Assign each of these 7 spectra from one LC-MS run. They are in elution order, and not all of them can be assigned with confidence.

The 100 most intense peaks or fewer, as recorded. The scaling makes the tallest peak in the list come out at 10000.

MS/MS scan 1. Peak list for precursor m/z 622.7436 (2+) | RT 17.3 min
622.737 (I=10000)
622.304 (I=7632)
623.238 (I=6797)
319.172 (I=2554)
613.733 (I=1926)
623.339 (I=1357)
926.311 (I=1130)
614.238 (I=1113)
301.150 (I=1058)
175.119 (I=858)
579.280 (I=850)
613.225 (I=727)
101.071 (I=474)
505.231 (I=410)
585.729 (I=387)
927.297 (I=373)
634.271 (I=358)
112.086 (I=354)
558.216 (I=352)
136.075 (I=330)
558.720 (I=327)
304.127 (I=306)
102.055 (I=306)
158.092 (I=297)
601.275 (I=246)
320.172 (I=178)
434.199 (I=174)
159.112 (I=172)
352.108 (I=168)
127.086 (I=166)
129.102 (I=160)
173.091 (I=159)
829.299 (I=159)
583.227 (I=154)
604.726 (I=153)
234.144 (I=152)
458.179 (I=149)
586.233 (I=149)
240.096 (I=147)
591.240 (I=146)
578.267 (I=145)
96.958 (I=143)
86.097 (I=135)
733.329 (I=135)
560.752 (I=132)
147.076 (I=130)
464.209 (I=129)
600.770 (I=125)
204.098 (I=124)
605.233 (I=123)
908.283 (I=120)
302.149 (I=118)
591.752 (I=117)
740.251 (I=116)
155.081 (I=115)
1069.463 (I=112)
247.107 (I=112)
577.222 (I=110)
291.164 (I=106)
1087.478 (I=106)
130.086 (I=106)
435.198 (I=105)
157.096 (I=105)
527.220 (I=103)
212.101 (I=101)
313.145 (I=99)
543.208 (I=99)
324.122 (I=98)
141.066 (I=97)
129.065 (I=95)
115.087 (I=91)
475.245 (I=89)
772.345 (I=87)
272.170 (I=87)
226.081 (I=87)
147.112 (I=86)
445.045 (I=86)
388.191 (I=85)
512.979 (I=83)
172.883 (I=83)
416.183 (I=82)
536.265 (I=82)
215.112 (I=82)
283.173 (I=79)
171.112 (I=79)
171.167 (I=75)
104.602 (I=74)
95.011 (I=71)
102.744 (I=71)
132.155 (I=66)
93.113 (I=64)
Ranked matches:
- EAEC[+57.0215]VEADSGR + a sodium ion in place of a proton (+21.982 Da) (site open), high, 90%
Ion assignments:
mz,ion
102.055,imm E
112.086,imm R-NH3
158.092,y1-NH3
175.119,y1
215.112,y2-NH3
302.149,y3-NH3
319.172,y3
324.122,a3
352.108,b3
416.183,y4-H2O
434.199,y4
435.198,y4 isotope
505.231,y5
613.733,parent-H2O++
614.238,parent-H2O++ isotope
634.271,y6
740.251,b6
926.311,b8

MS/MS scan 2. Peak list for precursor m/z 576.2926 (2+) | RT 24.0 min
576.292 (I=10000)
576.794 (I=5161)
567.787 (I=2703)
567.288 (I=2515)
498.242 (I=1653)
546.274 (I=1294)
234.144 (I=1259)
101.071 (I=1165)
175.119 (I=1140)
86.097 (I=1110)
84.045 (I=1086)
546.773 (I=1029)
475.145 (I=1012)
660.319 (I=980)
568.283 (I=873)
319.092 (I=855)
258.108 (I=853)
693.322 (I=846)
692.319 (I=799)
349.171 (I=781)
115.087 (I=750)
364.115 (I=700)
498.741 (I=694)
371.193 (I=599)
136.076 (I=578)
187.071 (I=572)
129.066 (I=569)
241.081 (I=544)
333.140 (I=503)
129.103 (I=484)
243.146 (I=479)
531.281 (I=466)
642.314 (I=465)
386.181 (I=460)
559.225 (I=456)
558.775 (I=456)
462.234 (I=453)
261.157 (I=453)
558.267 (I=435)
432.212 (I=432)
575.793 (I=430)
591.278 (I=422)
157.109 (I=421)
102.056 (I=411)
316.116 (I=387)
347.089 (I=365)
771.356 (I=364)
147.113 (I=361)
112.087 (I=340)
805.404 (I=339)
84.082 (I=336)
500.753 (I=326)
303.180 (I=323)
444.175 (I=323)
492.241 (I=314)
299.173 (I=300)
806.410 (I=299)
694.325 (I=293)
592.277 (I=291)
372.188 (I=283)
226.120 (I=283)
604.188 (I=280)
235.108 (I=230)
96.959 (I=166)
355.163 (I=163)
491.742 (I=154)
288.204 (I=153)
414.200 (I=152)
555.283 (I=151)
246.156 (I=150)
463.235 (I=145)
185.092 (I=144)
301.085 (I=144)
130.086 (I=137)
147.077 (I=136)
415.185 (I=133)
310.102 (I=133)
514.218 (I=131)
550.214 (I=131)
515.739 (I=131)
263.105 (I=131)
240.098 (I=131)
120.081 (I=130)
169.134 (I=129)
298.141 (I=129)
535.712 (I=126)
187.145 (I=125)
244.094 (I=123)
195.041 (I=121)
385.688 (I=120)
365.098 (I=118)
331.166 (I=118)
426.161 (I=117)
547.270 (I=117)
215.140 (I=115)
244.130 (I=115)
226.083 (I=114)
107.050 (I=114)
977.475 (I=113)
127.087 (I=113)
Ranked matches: no peptide assigned

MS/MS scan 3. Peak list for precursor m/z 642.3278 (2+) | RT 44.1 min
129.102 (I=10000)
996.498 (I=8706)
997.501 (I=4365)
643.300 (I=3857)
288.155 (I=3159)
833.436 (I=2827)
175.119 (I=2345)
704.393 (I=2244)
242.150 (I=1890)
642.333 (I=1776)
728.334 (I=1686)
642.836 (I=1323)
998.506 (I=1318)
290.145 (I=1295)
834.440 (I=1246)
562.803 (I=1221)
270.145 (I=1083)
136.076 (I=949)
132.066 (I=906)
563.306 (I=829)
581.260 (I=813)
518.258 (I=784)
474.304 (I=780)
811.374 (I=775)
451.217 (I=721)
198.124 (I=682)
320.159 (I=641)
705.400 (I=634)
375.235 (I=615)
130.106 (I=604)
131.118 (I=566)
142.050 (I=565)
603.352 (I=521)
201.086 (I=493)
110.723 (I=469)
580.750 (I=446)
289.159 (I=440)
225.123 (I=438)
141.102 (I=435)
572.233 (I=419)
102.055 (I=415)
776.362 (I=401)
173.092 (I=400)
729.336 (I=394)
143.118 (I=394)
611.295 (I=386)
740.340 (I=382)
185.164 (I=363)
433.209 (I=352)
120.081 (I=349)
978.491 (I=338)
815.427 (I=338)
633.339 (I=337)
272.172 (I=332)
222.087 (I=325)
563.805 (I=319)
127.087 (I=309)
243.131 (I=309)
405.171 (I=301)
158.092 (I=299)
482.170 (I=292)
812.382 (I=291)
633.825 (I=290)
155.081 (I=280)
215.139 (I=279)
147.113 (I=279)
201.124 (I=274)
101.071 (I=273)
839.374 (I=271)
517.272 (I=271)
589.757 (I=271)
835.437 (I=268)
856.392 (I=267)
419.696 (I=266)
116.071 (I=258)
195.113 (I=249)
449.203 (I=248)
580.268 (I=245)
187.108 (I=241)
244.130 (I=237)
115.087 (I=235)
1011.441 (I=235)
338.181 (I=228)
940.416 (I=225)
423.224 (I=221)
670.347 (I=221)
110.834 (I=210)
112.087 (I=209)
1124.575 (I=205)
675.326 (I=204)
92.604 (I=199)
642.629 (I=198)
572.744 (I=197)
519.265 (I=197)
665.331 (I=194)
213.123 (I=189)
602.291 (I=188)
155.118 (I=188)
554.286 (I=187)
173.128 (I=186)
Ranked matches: no reliable match

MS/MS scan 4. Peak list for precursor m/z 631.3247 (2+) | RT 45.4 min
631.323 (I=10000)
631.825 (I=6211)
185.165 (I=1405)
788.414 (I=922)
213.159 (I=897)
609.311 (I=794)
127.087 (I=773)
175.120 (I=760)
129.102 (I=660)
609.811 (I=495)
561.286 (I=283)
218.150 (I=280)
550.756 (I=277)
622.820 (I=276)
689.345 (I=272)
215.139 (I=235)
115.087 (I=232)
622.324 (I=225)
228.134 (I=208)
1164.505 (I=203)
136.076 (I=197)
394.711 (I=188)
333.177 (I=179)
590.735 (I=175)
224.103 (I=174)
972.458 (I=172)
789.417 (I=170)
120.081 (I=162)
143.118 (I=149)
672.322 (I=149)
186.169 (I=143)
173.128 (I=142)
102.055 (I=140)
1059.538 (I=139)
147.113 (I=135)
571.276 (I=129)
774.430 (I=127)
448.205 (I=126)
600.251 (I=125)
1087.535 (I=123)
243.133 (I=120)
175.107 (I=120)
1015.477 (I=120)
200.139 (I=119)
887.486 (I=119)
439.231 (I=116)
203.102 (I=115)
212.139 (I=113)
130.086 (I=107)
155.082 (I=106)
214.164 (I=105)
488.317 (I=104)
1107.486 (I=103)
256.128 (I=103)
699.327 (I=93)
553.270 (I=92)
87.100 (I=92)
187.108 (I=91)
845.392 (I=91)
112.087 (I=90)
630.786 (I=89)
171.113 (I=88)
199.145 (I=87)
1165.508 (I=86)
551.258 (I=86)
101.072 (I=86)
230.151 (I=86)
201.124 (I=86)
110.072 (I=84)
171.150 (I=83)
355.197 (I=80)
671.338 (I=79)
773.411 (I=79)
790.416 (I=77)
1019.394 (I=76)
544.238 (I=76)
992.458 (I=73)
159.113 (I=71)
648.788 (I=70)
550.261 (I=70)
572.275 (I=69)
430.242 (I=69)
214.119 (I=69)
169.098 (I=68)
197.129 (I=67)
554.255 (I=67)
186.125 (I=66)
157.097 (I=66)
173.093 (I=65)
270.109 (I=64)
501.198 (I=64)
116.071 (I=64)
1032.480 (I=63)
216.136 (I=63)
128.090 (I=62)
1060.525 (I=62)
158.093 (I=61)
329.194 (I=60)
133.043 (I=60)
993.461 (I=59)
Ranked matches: not identified

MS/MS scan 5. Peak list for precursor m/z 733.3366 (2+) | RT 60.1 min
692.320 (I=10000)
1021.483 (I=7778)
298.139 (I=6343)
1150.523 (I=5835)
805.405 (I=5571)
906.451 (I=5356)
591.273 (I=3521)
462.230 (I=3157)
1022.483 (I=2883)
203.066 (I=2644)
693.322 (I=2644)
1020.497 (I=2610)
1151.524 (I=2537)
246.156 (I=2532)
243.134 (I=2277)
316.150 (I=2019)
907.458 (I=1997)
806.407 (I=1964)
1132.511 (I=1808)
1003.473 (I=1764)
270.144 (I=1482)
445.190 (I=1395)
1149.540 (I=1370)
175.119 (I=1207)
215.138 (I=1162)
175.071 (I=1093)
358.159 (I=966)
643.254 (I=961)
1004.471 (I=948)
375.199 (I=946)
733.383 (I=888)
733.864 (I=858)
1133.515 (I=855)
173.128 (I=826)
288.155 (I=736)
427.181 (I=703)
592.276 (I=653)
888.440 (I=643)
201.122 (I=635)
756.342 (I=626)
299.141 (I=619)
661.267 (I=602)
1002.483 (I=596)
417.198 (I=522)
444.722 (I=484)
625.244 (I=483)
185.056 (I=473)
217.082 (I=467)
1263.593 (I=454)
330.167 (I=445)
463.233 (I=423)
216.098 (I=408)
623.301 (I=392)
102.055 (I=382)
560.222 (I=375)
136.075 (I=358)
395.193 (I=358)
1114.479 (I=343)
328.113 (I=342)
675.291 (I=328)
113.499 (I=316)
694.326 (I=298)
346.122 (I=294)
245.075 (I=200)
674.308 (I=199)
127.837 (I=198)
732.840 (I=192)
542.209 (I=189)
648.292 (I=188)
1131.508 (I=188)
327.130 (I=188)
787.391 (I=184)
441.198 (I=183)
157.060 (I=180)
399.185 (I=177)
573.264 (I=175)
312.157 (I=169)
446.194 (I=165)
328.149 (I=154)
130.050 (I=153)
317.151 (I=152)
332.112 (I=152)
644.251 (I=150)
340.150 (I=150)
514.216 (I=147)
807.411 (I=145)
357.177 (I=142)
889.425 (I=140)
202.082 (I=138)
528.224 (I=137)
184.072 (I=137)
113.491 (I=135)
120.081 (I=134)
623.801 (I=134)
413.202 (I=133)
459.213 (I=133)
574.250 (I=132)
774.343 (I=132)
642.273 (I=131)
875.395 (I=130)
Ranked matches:
- DSLEN[+0.9840]TLTESEAR, very high, 99%
Intensity explained: 87%; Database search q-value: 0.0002
Ion assignments:
mz,ion
102.055,imm E
173.128,SL-CO internal
175.071,a2
175.119,y1
185.056,b2-H2O
201.122,SL internal
203.066,b2
215.138,TL internal
217.082,N[+0.9840]T internal
243.134,LE internal
245.075,EN[+0.9840] internal
246.156,y2
288.155,a3
298.139,b3-H2O
299.141,b3-H2O isotope
312.157,SLE-H2O internal
316.150,b3
317.151,b3 isotope
328.113,EN[+0.9840]T-H2O internal
330.167,SLE internal
340.150,LEN[+0.9840]-H2O internal
346.122,EN[+0.9840]T internal
358.159,LEN[+0.9840] internal
375.199,y3
417.198,a4
427.181,b4-H2O
444.722,y8-H2O++
445.190,b4
446.194,b4 isotope
462.230,y4
463.233,y4 isotope
542.209,b5-H2O
560.222,b5
573.264,y5-H2O
574.250,y5-NH3
591.273,y5
592.276,y5 isotope
623.301,y11-H2O++
623.801,y11-H2O++ isotope
643.254,b6-H2O
661.267,b6
674.308,y6-H2O
675.291,y6-NH3
692.320,y6
693.322,y6 isotope
694.326,y6 2nd isotope
756.342,b7-H2O
787.391,y7-H2O
805.405,y7
806.407,y7 isotope
807.411,y7 2nd isotope
875.395,b8
888.440,y8-H2O
889.425,y8-NH3
906.451,y8
907.458,y8 isotope
1003.473,y9-H2O
1004.471,y9-H2O isotope
1021.483,y9
1022.483,y9 isotope
1132.511,y10-H2O
1133.515,y10-H2O isotope
1150.523,y10
1151.524,y10 isotope

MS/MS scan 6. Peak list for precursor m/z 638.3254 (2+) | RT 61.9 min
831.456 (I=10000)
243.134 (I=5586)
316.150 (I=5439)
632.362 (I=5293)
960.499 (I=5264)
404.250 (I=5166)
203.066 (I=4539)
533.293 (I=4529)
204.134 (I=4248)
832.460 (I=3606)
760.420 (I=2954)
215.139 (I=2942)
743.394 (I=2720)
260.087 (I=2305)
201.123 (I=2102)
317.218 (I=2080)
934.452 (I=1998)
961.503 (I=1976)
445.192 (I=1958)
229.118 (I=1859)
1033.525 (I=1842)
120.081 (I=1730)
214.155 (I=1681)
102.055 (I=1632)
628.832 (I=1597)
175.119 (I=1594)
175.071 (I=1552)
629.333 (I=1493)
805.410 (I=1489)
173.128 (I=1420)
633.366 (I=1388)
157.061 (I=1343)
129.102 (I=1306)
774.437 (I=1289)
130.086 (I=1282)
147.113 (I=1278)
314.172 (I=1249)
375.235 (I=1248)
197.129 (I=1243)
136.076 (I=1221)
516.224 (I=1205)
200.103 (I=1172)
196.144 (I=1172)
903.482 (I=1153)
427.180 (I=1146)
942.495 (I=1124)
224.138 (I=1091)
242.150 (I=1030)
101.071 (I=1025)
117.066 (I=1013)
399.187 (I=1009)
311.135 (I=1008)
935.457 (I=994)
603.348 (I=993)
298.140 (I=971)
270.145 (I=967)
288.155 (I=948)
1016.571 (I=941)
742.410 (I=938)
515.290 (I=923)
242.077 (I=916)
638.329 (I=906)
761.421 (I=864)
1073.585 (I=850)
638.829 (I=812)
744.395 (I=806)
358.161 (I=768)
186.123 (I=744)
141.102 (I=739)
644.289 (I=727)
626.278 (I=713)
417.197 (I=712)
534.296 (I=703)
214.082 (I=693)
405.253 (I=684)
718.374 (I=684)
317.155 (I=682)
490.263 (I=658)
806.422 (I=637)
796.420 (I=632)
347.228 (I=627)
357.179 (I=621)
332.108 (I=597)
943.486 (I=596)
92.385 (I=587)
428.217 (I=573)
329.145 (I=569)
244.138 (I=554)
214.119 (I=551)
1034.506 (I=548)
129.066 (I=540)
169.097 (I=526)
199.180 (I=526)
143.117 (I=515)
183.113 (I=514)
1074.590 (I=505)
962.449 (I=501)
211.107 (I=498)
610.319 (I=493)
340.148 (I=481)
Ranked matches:
- SDLEAQVE[+57.0215]SLK, very low, 25%
- SDLEAQVESLK[+57.0215], very low, 10%
The fragments leave the site open.
Ion assignments under the best match:
mz,ion
101.071,imm Q
102.055,imm E
129.102,y1-H2O
130.086,y1-NH3
147.113,y1
173.128,SL-CO internal
175.071,a2
183.113,SL-H2O internal
200.103,AQ internal
201.123,SL internal
203.066,b2
215.139,LE-CO internal
229.118,DL internal
243.134,LE internal
244.138,LE internal isotope
288.155,a3
298.140,b3-H2O
311.135,EAQ-H2O internal
314.172,LEA internal
316.150,b3
317.155,b3 isotope
329.145,EAQ internal
340.148,DLE-H2O internal
347.228,y3
358.161,DLE internal
417.197,a4
427.180,b4-H2O
428.217,EAQV internal
445.192,b4
516.224,b5
533.293,y4
534.296,y4 isotope
626.278,b6-H2O
632.362,y5
633.366,y5 isotope
638.329,parent++
638.829,parent++ isotope
644.289,b6
742.410,y6-H2O
743.394,y6-NH3
744.395,y6-NH3 isotope
760.420,y6
761.421,y6 isotope
831.456,y7
832.460,y7 isotope
942.495,y8-H2O
960.499,y8
961.503,y8 isotope
1073.585,y9
1074.590,y9 isotope

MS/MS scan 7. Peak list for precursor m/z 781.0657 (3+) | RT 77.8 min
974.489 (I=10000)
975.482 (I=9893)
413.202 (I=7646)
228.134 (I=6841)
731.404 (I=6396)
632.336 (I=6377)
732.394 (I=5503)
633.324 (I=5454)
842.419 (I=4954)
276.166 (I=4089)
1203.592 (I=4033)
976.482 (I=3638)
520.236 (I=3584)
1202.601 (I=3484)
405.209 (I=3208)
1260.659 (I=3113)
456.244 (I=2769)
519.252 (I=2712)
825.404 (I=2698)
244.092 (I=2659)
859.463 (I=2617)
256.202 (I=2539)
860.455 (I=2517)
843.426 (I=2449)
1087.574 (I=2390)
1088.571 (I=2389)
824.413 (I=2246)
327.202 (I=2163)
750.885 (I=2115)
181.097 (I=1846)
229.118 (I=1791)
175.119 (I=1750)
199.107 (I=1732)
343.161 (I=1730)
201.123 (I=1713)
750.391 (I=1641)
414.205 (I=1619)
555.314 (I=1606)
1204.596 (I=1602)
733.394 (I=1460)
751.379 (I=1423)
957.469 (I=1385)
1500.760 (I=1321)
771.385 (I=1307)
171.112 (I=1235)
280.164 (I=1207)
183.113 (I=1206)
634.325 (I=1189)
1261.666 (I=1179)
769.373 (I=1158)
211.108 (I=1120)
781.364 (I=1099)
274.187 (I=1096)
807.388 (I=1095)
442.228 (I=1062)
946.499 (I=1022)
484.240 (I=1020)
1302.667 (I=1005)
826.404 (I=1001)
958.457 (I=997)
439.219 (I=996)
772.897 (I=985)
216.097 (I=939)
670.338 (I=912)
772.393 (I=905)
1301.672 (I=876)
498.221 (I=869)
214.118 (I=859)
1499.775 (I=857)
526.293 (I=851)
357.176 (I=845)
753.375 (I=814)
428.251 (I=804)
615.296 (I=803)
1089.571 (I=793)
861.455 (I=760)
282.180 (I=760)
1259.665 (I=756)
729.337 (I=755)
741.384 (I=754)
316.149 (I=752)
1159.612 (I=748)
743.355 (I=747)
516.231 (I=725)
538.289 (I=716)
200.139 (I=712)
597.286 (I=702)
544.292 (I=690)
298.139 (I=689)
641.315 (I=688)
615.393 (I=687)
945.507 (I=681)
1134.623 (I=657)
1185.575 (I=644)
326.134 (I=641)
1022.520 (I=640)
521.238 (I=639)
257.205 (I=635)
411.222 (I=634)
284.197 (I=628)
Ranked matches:
- LNVEVDTAPTVDLN[+0.9840]QVLNETR, low, 60%
- LNVEVDTAPTVDLNQVLN[+0.9840]ETR, very low, 20%
- LNVEVDTAPTVDLNQ[+0.9840]VLNETR, very low, 15%
The fragments leave the site open.
From protein: Keratin, type I cuticular Ha4 (KRT34, O76011)
Ion assignments under the best match:
mz,ion
171.112,PT-CO internal
175.119,y1
181.097,PT-H2O internal
183.113,TV-H2O internal
199.107,PT internal
200.139,a2
201.123,TV internal
211.108,b2-NH3
214.118,NV internal
216.097,N[+0.9840]Q-CO internal
228.134,b2
229.118,VE internal
244.092,N[+0.9840]Q internal
276.166,y2
298.139,VDT-H2O internal
316.149,VDT internal
327.202,b3
343.161,NVE internal
357.176,LN[+0.9840]Q internal
405.209,y3
413.202,PTVD internal
414.205,PTVD internal isotope
428.251,a4
439.219,b4-NH3
442.228,NVEV internal
456.244,b4
519.252,y4
538.289,b5-NH3
544.292,y9++
555.314,b5
632.336,y5
641.315,PTVDLN[+0.9840] internal
670.338,b6
731.404,y6
741.384,y13-H2O++
750.391,y13++
753.375,b7-H2O
771.385,b7
772.393,b7 isotope
824.413,b8-H2O
825.404,b8-NH3
826.404,b8-NH3 isotope
842.419,b8
843.426,b8 isotope
859.463,y7
957.469,y8-NH3
974.489,y8
1022.520,b10-H2O
1087.574,y9
1088.571,y9 isotope
1089.571,y9 2nd isotope
1185.575,y10-NH3
1202.601,y10
1301.672,y11
1302.667,y11 isotope
1499.775,y13

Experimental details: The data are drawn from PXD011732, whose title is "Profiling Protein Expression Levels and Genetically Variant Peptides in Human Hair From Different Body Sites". Origin (species): Homo sapiens. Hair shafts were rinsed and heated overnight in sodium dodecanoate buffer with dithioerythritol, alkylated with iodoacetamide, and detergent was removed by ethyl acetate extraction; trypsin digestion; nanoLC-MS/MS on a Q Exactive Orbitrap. Protease: trypsin. Note that the data were acquired on Q Exactive with HCD fragmentation.